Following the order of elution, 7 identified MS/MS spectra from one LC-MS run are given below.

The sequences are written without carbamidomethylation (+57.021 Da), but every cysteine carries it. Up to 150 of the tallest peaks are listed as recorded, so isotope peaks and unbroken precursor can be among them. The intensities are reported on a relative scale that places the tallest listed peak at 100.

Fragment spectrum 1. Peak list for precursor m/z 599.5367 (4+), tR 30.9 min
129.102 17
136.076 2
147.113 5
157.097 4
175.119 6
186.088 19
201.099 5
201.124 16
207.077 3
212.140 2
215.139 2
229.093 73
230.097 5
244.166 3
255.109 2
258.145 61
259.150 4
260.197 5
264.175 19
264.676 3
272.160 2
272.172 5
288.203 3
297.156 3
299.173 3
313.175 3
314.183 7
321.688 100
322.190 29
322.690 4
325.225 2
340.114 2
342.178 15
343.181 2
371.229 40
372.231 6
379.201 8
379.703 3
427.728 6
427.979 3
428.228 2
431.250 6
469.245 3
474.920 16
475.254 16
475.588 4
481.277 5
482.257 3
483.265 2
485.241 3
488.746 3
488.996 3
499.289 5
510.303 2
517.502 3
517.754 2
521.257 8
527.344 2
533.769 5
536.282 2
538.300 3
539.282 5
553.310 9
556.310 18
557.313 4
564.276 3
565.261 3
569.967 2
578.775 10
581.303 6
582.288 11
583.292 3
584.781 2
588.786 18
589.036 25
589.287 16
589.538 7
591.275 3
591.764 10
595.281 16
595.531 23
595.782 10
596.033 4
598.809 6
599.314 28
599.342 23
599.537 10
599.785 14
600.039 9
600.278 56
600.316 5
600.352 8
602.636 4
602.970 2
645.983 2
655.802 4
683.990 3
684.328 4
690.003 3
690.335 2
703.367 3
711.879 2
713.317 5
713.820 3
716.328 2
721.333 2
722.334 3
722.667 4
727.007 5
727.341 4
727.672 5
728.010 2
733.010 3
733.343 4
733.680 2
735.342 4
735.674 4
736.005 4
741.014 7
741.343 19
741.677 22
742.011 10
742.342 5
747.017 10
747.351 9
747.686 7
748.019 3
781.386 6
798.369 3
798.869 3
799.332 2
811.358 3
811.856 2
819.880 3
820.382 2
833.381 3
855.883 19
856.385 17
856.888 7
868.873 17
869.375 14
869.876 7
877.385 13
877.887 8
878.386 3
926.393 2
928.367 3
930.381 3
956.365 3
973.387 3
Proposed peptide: [Carbamyl]-LGDDEDREPSLRPDDDRVPR [90%]
Monoisotopic mass: 2394.1160 Da
Cleavages seen: 10 of 19
Organism: Homo sapiens
Explained peaks:
* 129.102 = a1
* 157.097 = b1
* 175.119 = y1
* 264.175 = y4 2+
* 264.676 = y4 2+ 13C
* 272.172 = y2
* 313.175 = y5-NH3 2+
* 321.688 = y5 2+
* 322.190 = y5 2+ 13C
* 322.690 = y5 2+ 13C2
* 379.201 = y6 2+
* 379.703 = y6 2+ 13C
* 474.920 = y12 3+
* 475.254 = y12 3+ 13C
* 475.588 = y12 3+ 13C2
* 485.241 = y8 2+
* 517.502 = y17 4+
* 517.754 = y17 4+ 13C
* 527.344 = y4
* 569.967 = y14 3+
* 595.281 = precursor-NH3 4+
* 595.531 = precursor-NH3 4+ 13C
* 595.782 = precursor-NH3 4+ 13C2
* 596.033 = precursor-NH3 4+ 13C3
* 599.537 = precursor 4+
* 599.785 = precursor 4+ 13C
* 600.039 = precursor 4+ 13C2
* 703.367 = y12-NH3 2+
* 711.879 = y12 2+
* 741.014 = b19 3+
* 747.017 = y19 3+
* 747.351 = y19 3+ 13C
* 747.686 = y19 3+ 13C2
* 748.019 = y19 3+ 13C3
* 811.358 = b14-NH3 2+
* 811.856 = b14-NH3 2+ 13C
* 819.880 = b14 2+
* 820.382 = b14 2+ 13C
* 868.873 = b15-NH3 2+
* 869.375 = b15-NH3 2+ 13C
* 869.876 = b15-NH3 2+ 13C2
* 877.385 = b15 2+
* 877.887 = b15 2+ 13C
* 878.386 = b15 2+ 13C2
* 926.393 = b16-NH3 2+
* 956.365 = b8-NH3
* 973.387 = b8

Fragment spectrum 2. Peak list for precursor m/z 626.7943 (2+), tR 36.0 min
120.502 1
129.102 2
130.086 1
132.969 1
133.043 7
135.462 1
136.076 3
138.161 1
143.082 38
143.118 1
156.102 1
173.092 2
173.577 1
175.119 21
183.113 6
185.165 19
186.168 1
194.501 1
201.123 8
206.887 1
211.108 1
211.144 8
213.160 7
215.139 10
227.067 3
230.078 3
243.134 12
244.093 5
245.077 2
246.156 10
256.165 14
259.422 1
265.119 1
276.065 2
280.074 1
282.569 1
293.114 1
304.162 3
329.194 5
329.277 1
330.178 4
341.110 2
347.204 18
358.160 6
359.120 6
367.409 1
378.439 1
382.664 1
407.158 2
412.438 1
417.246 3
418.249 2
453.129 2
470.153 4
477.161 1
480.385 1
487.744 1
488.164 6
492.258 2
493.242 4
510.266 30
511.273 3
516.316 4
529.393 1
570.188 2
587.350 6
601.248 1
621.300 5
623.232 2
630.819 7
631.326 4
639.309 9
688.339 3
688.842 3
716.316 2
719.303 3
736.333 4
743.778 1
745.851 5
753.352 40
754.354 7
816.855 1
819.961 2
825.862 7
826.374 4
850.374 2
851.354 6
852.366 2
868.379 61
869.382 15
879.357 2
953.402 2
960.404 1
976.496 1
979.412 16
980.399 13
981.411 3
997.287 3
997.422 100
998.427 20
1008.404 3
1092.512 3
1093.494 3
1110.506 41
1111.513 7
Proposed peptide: [Carbamyl]-VIEDNEYTAR [99%]
Monoisotopic mass: 1251.5731 Da
Cleavages seen: 9 of 9
Explained peaks:
* 136.076 = Y immonium
* 143.082 = b1
* 173.092 = int(TA)
* 175.119 = y1
* 215.139 = int(IE-CO)
* 227.067 = int(ED-H2O)
* 230.078 = int(DN)
* 243.134 = int(IE)
* 244.093 = int(NE)
* 245.077 = int(ED)
* 246.156 = y2
* 256.165 = b2
* 265.119 = int(YT)
* 293.114 = int(EY)
* 329.194 = y3-H2O
* 330.178 = y3-NH3
* 341.110 = int(EDN-H2O)
* 347.204 = y3
* 358.160 = int(IED)
* 359.120 = int(EDN)
* 407.158 = int(NEY)
* 488.164 = int(EDNE)
* 492.258 = y4-H2O
* 493.242 = y4-NH3
* 510.266 = y4
* 511.273 = y4 13C
* 621.300 = y5-H2O
* 639.309 = y5
* 736.333 = y6-NH3
* 753.352 = y6
* 754.354 = y6 13C
* 850.374 = y7-H2O
* 851.354 = y7-NH3
* 868.379 = y7
* 869.382 = y7 13C
* 979.412 = y8-H2O
* 980.399 = y8-NH3
* 997.422 = y8
* 998.427 = y8 13C
* 1110.506 = y9
* 1111.513 = y9 13C

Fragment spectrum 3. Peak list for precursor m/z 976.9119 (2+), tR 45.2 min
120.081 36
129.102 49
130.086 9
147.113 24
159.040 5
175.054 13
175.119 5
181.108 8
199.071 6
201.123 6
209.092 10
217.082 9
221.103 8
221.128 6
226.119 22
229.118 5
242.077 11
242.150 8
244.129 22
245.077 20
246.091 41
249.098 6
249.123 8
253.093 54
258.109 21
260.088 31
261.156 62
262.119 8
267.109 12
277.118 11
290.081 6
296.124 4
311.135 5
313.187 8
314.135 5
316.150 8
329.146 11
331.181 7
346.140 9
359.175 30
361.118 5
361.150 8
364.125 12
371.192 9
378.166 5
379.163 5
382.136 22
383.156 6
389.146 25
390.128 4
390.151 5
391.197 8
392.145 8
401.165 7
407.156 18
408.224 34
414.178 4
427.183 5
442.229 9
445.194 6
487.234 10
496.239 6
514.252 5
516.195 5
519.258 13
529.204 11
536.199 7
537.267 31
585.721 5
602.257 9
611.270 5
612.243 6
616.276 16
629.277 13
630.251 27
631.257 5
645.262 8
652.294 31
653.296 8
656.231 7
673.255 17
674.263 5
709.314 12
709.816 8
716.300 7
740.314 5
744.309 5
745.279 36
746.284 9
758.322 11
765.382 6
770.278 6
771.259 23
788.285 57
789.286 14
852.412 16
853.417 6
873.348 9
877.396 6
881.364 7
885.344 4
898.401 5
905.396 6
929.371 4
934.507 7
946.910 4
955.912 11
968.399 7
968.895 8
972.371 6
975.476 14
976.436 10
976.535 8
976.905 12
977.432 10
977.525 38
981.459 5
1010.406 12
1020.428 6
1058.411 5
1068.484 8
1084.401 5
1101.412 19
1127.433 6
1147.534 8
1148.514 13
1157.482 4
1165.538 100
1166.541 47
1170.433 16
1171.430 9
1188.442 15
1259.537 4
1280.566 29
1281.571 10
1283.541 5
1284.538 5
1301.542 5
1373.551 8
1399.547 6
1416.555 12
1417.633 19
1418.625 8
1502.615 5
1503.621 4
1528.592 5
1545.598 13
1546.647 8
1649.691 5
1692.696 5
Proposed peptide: [Carbamyl]-DTFEHDPSESIDEFNK [99%]
Monoisotopic mass: 1951.8072 Da
Cleavages seen: 15 of 15
Organism: Homo sapiens
Explained peaks:
* 120.081 = F immonium
* 129.102 = y1-H2O
* 130.086 = y1-NH3
* 147.113 = y1
* 159.040 = b1
* 199.071 = int(SE-H2O)
* 201.123 = int(SI)
* 217.082 = int(SE)
* 221.128 = int(TF-CO)
* 229.118 = int(ID)
* 242.077 = b2-H2O
* 244.129 = y2-NH3
* 245.077 = int(DE)
* 249.098 = int(EH-H2O)
* 249.123 = int(TF)
* 253.093 = int(HD)
* 260.088 = b2
* 261.156 = y2
* 262.119 = int(FN)
* 267.109 = int(EH)
* 277.118 = int(FE)
* 296.124 = int(PSE-H2O)
* 314.135 = int(PSE)
* 316.150 = int(SID)
* 364.125 = int(EHD-H2O)
* 378.166 = int(TFE)
* 379.163 = a3
* 382.136 = int(EHD)
* 389.146 = b3-H2O
* 390.151 = b3-H2O 13C
* 391.197 = y3-NH3
* 392.145 = int(DEF)
* 401.165 = int(PSES)
* 407.156 = b3
* 408.224 = y3
* 414.178 = int(FEH)
* 445.194 = int(ESID)
* 514.252 = int(PSESI)
* 519.258 = y4-H2O
* 529.204 = int(FEHD)
* 536.199 = b4
* 537.267 = y4
* 585.721 = b10-H2O 2+
* 629.277 = int(PSESID)
* 645.262 = a5
* 652.294 = y5
* 653.296 = y5 13C
* 673.255 = b5
* 674.263 = b5 13C
* 709.314 = y12 2+
* 709.816 = y12 2+ 13C
* 765.382 = y6
* 770.278 = b6-H2O
* 788.285 = b6
* 789.286 = b6 13C
* 852.412 = y7
* 853.417 = y7 13C
* 885.344 = b7
* 968.399 = precursor-NH3 2+
* 968.895 = precursor-NH3 2+ 13C
* 972.371 = b8
* 976.905 = precursor 2+
* 981.459 = y8
* 1068.484 = y9
* 1101.412 = b9
* 1147.534 = y10-H2O
* 1148.514 = y10-NH3
* 1165.538 = y10
* 1166.541 = y10 13C
* 1170.433 = b10-H2O
* 1171.430 = b10-H2O 13C
* 1188.442 = b10
* 1280.566 = y11
* 1281.571 = y11 13C
* 1416.555 = b12
* 1417.633 = y12
* 1418.625 = y12 13C
* 1545.598 = b13

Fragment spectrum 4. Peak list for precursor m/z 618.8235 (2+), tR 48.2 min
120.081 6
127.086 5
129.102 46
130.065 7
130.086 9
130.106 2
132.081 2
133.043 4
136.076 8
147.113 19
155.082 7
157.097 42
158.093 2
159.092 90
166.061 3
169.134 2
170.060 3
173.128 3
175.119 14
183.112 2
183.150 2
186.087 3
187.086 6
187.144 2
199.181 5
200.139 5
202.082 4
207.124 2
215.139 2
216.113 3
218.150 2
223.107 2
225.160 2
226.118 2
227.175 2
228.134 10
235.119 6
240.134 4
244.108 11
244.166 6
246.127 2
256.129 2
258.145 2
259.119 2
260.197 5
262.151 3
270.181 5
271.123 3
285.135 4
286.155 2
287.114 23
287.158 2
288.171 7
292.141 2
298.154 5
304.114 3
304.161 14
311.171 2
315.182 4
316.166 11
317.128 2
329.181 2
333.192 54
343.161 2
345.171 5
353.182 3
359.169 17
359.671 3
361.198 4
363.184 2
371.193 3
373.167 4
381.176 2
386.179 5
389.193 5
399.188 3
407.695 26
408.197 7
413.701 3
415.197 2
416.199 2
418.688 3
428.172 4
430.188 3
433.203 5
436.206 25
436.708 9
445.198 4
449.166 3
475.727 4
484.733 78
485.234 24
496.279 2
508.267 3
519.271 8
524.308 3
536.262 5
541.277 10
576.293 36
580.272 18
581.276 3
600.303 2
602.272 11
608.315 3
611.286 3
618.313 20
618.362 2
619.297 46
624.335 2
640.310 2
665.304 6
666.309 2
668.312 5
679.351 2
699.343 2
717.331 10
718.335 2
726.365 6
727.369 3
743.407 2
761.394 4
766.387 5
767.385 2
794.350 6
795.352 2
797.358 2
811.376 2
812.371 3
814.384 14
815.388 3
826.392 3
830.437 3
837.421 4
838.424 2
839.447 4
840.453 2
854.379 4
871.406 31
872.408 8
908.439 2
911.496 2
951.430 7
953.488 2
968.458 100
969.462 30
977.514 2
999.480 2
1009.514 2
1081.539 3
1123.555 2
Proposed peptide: [Acetyl]-ILPGPHFEER [99%]
Monoisotopic mass: 1235.6299 Da
Cleavages seen: 9 of 9
Organism: Homo sapiens
Explained peaks:
* 120.081 = F immonium
* 158.093 = y1-NH3
* 175.119 = y1
* 292.141 = int(GPH)
* 304.161 = y2
* 359.169 = y5 2+
* 359.671 = y5 2+ 13C
* 389.193 = int(PGPH)
* 407.695 = y6 2+
* 408.197 = y6 2+ 13C
* 415.197 = y3-H2O
* 433.203 = y3
* 436.206 = y7 2+
* 436.708 = y7 2+ 13C
* 475.727 = y8-H2O 2+
* 484.733 = y8 2+
* 485.234 = y8 2+ 13C
* 536.262 = int(PGPHF)
* 541.277 = y9 2+
* 580.272 = y4
* 581.276 = y4 13C
* 665.304 = int(PGPHFE)
* 666.309 = int(PGPHFE) 13C
* 717.331 = y5
* 718.335 = y5 13C
* 797.358 = y6-NH3
* 814.384 = y6
* 815.388 = y6 13C
* 854.379 = y7-NH3
* 871.406 = y7
* 872.408 = y7 13C
* 951.430 = y8-NH3
* 968.458 = y8
* 969.462 = y8 13C
* 1081.539 = y9

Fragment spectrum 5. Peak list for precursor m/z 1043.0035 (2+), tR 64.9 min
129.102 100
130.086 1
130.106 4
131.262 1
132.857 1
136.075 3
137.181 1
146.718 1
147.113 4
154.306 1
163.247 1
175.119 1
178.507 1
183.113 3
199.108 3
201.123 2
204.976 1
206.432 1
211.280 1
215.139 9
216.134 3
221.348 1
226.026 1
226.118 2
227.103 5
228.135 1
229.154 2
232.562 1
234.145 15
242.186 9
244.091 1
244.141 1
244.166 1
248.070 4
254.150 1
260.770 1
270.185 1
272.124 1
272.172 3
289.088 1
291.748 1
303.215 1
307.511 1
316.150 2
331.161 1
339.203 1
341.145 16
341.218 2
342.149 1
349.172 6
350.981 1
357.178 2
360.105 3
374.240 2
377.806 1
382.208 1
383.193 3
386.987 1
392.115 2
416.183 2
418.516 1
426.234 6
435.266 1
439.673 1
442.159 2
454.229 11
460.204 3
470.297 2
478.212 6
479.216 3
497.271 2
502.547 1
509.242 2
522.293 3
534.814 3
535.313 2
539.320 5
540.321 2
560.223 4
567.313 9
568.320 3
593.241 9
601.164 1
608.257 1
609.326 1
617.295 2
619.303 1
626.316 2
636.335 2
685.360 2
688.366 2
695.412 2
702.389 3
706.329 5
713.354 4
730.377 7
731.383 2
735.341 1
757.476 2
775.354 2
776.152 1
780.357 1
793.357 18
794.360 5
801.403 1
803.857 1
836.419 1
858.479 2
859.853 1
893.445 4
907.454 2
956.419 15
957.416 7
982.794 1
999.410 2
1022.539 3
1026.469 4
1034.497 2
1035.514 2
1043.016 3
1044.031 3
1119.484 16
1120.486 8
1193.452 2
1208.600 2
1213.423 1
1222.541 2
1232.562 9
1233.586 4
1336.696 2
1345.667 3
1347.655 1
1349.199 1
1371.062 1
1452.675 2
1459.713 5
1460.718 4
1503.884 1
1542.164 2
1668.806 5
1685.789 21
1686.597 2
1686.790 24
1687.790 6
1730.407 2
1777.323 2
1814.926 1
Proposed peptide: [Carbamyl]-DLKPENLLYYSLDEDSK [99%]
Monoisotopic mass: 2083.9950 Da
Cleavages seen: 14 of 16
Organism: Homo sapiens
Explained peaks:
* 129.102 = y1-H2O
* 130.086 = y1-NH3
* 130.106 = y1-H2O 13C
* 136.075 = Y immonium
* 147.113 = y1
* 216.134 = y2-H2O
* 234.145 = y2
* 272.124 = b2
* 316.150 = int(SLD)
* 331.161 = y3-H2O
* 341.145 = int(PEN)
* 341.218 = int(NLL)
* 342.149 = int(PEN) 13C
* 349.172 = y3
* 357.178 = int(ENL)
* 360.105 = int(DED)
* 382.208 = b3-H2O
* 383.193 = b3-NH3
* 454.229 = int(PENL)
* 460.204 = y4-H2O
* 478.212 = y4
* 479.216 = int(YSLD)
* 497.271 = b4
* 567.313 = int(PENLL)
* 568.320 = int(PENLL) 13C
* 593.241 = y5
* 626.316 = b5
* 706.329 = y6
* 730.377 = int(PENLLY)
* 731.383 = int(PENLLY) 13C
* 793.357 = y7
* 794.360 = y7 13C
* 836.419 = b7-NH3
* 907.454 = y15 2+
* 956.419 = y8
* 957.416 = y8 13C
* 1034.497 = precursor-NH3 2+
* 1119.484 = y9
* 1120.486 = y9 13C
* 1232.562 = y10
* 1685.789 = y14
* 1686.790 = y14 13C
* 1687.790 = y14 13C2

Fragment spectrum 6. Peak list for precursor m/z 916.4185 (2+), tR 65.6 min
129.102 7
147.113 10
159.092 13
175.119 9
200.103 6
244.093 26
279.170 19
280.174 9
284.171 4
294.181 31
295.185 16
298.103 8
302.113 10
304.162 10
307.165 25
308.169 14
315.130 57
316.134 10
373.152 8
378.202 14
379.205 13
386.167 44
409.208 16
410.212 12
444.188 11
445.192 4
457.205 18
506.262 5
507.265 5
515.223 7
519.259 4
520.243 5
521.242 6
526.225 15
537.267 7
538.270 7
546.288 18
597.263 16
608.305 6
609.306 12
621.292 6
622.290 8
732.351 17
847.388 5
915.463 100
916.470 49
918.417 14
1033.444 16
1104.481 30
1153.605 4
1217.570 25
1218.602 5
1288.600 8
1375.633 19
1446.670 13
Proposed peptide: [Carbamyl]-AEAAASALADADADLEER [99%]
Monoisotopic mass: 1830.8232 Da
Cleavages seen: 14 of 17
Organism: Homo sapiens
Explained peaks:
* 175.119 = y1
* 244.093 = b2
* 304.162 = y2
* 315.130 = b3
* 316.134 = b3 13C
* 386.167 = b4
* 457.205 = b5
* 526.225 = b6-H2O
* 546.288 = y4
* 597.263 = b7-H2O
* 732.351 = y6
* 847.388 = y7
* 918.417 = y8
* 1033.444 = y9
* 1104.481 = y10
* 1217.570 = y11
* 1288.600 = y12
* 1375.633 = y13
* 1446.670 = y14

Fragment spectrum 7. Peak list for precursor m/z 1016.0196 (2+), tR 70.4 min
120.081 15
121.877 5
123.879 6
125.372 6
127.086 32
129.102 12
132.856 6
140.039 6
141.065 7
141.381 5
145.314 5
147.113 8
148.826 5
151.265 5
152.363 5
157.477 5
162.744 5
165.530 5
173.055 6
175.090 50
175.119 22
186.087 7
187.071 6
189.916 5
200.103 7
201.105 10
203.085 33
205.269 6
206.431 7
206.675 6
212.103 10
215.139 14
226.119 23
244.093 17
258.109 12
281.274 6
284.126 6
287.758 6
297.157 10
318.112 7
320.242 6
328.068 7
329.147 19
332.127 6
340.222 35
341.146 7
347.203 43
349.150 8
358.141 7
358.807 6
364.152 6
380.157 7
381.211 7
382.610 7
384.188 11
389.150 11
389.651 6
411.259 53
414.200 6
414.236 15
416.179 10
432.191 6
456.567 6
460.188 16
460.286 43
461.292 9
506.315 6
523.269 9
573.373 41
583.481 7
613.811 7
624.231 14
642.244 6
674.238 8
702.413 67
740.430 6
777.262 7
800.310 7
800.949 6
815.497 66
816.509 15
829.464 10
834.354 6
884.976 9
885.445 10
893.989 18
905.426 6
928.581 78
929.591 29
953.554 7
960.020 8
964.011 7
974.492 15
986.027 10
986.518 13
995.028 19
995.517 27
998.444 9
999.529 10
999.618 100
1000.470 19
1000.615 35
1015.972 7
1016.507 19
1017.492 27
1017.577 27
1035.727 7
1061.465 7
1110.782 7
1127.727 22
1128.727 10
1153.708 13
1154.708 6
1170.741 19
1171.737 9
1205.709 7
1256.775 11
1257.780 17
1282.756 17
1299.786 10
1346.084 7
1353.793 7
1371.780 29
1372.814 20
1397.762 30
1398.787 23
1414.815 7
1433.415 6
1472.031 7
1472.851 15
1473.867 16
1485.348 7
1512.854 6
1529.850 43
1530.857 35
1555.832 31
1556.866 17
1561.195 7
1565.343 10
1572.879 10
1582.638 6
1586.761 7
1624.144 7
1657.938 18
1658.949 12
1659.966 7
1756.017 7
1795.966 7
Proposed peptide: [Acetyl]-AMEGAGTDEKALIEILATR [90%]
Monoisotopic mass: 2030.0354 Da
Cleavages seen: 16 of 18
Organism: Homo sapiens
Explained peaks:
* 175.119 = y1
* 186.087 = int(GAG)
* 258.109 = int(EGA)
* 318.112 = int(MEG)
* 347.203 = y3
* 389.150 = int(MEGA)
* 460.286 = y4
* 461.292 = y4 13C
* 573.373 = y5
* 642.244 = b7-H2O
* 702.413 = y6
* 800.949 = y15 2+
* 815.497 = y7
* 829.464 = y16 2+
* 884.976 = y17-H2O 2+
* 893.989 = y17 2+
* 928.581 = y8
* 929.591 = y8 13C
* 999.618 = y9
* 1000.615 = y9 13C
* 1127.727 = y10
* 1128.727 = y10 13C
* 1256.775 = y11
* 1257.780 = y11 13C
* 1353.793 = y12-H2O
* 1371.780 = y12
* 1472.851 = y13
* 1529.850 = y14
* 1530.857 = y14 13C

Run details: Taxon: Homo sapiens. Conditions of this sample: clinical group: histologically normal; time: adult; material: monocytes; extract: basic reversed-phase peptide fractionation; method: basic reversed-phase fractionation, LTQ Orbitrap Elite; fraction: 12. Enzymatic digestion was performed using trypsin. Fragmentation was done with HCD.